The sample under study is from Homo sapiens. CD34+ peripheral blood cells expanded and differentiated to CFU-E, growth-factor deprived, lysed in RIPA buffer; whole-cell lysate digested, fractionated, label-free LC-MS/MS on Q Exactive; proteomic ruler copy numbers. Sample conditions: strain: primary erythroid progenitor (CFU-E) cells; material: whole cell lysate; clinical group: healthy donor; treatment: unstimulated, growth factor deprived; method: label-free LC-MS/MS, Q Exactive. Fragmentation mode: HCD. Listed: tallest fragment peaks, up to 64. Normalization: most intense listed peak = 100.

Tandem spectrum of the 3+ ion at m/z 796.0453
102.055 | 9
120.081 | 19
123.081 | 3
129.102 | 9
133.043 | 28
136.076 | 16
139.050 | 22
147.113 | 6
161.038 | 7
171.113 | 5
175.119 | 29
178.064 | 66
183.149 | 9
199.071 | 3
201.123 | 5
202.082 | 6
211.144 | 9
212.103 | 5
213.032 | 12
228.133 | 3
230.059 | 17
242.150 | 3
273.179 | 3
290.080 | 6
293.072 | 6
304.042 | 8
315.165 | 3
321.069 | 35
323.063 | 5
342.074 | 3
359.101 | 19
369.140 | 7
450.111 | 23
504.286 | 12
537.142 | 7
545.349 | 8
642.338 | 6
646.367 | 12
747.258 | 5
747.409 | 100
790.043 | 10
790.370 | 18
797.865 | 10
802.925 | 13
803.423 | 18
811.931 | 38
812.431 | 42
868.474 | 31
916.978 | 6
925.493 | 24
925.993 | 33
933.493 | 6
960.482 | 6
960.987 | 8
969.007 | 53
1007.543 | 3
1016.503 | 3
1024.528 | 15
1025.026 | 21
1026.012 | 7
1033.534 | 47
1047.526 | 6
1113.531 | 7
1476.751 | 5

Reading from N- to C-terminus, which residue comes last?
R = arginine.

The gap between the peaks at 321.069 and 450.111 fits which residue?
Difference 129.042, in line with glutamine (Q) with deamidation (residue mass 129.043).

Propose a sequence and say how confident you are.
* C[+57.0215]C[+57.0215]Q[+0.9840]SNLEPLFEGYIETLRR	0.99

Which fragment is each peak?
102.06 (imm E), 120.08 (imm F), 133.04 (a(1)), 136.08 (imm Y), 175.12 (y(1)), 183.15 (int. PL-CO), 202.08 (int. SN), 211.14 (int. PL), 228.13 (int. NL), 273.18 (y(4)++), 290.08 (int. C[+57.0215]Q[+0.9840]), 293.07 (a(2)), 315.17 (int. SNL), 321.07 (b(2)), 450.11 (b(3)), 504.29 (y(8)++), 537.14 (b(4)), 545.35 (y(4)), 642.34 (y(10)++), 747.41 (y(12)++), 790.04 (precursor-H2O+++), 790.37 (precursor-NH3+++), 802.93 (y(13)-H2O++), 803.42 (y(13)-NH3++), 811.93 (y(13)++), 812.43 (y(13)++ isotope), 868.47 (y(14)++), 916.98 (y(15)-NH3++), 925.49 (y(15)++), 925.99 (y(15)++ isotope), 969.01 (y(16)++), 1024.53 (y(17)-H2O++), 1025.03 (y(17)-NH3++), 1033.53 (y(17)++)

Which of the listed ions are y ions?
y1, y4, y8, y10, y12, y13, y14, y15, y16 and y17.

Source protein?
Keratin, type II cuticular Hb6 (KRT86, O43790), residues 146 to 164 (shared; other genes: 1).

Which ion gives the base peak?
The annotation at m/z 747.409 is y(12)++, which stands for the last 12 residues (PLFEGYIETLRR), charge 2+.

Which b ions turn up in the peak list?
b2, b3 and b4.